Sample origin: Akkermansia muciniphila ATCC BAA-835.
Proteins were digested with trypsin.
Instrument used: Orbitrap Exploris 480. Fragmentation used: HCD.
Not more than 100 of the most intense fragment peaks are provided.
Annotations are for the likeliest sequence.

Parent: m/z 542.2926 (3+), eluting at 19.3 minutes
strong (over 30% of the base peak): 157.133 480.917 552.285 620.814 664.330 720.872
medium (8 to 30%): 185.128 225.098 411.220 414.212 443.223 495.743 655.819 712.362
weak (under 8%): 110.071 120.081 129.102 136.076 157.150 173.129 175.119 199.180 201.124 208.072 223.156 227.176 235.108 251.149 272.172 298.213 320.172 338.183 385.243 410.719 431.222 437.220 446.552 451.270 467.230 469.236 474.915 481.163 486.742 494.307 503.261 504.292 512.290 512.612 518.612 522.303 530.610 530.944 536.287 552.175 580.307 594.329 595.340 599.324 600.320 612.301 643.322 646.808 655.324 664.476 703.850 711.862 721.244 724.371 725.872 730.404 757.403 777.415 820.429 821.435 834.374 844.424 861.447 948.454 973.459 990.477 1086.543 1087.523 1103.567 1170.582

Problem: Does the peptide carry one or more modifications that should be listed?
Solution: No, none to report.

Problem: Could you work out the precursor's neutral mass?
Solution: Subtract 1.00728 from the m/z and multiply the result by 3: 1623.856 Da.

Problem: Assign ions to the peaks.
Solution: immonium H 110.071 | a2 157.133 | internal LS-CO 173.129 | y1 175.119 | b2 185.128 | internal IL-CO 199.180 | internal LS 201.124 | internal HL-CO 223.156 | internal SH 225.098 | internal IL 227.176 | internal HL 251.149 | y2 272.172 | b3 298.213 | internal LSH-H2O 320.172 | internal LSH 338.183 | b4 385.243 | y7^2 431.222 | y11^3 443.223 | y12^3 480.917 | y8-H2O^2 486.742 | a5 494.307 | y8^2 495.743 | b5-H2O 504.292 | y4-NH3 512.290 | y13^3 518.612 | b5 522.303 | precursor-H2O^3 536.287 | y9^2 552.285 | y5-NH3 599.324 | y10-NH3^2 612.301 | y10^2 620.814 | y11-H2O^2 655.324 | y11-NH3^2 655.819 | y11^2 664.330 | y12-H2O^2 711.862 | y12-NH3^2 712.362 | y12^2 720.872 | b13^2 725.872 | y13^2 777.415 | y8-NH3 973.459 | y8 990.477 | y9-NH3 1086.543 | y9 1103.567

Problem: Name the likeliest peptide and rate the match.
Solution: AILSHLEMNSTRPR
Certainty: 99%
Alternatives: nothing close